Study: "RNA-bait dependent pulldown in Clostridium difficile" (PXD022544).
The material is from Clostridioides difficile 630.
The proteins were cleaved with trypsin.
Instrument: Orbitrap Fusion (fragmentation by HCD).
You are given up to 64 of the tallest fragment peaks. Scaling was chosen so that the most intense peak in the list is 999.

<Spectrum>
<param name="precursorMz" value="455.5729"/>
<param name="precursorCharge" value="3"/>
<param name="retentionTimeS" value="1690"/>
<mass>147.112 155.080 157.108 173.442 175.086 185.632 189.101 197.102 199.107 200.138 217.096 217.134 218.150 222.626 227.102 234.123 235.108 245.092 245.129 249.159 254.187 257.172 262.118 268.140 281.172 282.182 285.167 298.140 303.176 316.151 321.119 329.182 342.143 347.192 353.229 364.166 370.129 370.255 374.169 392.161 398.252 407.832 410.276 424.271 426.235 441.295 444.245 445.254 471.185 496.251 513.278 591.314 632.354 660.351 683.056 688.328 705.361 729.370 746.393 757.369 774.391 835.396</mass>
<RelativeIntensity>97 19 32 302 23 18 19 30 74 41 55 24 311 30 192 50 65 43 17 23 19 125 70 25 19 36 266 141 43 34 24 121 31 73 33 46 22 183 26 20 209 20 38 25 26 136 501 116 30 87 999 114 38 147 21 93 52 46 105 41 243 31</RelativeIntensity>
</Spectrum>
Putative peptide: RGAIDFNFPEAK, good, 90%
Mods: none
Theoretical neutral mass: 1363.6884 Da
Share of listed intensity explained: 77%
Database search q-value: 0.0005
Protein: Ribonuclease R (rnr, Q185A2)
Protein positions: 412-423
Organism: Clostridioides difficile
Residues whose order the peaks leave open: R1-A3
Ion assignments:
| m/z | ion |
|---|---|
| 147.112 | y1 |
| 197.102 | b2-NH3 |
| 199.107 | PE-CO internal |
| 200.138 | y2-H2O |
| 217.134 | FP-CO internal |
| 218.150 | y2 |
| 222.626 | y4(2+) |
| 227.102 | PE internal |
| 234.123 | FN-CO internal |
| 245.129 | FP internal |
| 257.172 | a3 |
| 262.118 | FN internal |
| 268.140 | b3-NH3 |
| 285.167 | b3 |
| 298.140 | PEA internal |
| 329.182 | y3-H2O |
| 347.192 | y3 |
| 370.255 | a4 |
| 374.169 | FPE internal |
| 398.252 | b4 |
| 426.235 | y4-H2O |
| 444.245 | y4 |
| 496.251 | b5-NH3 |
| 513.278 | b5 |
| 591.314 | y5 |
| 632.354 | a6 |
| 660.351 | b6 |
| 688.328 | y6-NH3 |
| 705.361 | y6 |
| 746.393 | a7 |
| 757.369 | b7-NH3 |
| 774.391 | b7 |
| 835.396 | y7-NH3 |